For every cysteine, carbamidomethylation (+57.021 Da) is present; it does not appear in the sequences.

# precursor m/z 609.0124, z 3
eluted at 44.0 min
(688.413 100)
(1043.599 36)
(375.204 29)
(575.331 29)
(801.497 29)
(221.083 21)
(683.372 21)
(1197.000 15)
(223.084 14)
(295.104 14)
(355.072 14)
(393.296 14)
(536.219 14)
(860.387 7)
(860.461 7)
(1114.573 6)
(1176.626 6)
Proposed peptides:
1. DNVQLLVNQILSLPMK	good
Formula: C81H141N21O24S; Theoretical neutral mass: 1824.0179 Da; Precursor error: -1.4 ppm; Cleavages seen: 6 of 15; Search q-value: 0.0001
Fragment assignments: y3 = 375.20; y5 = 575.33; y6 = 688.41; y7 = 801.50; y9 = 1043.60; b6 = 683.37

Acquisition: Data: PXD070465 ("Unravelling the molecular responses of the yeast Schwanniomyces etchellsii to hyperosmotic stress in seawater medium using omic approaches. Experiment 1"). Experimental condition: organism: Schwanniomyces etchellsii; strain: CECT 11406; material: yeast cells. The protein sample was treated with trypsin for digestion. The instrument was TripleTOF 6600+.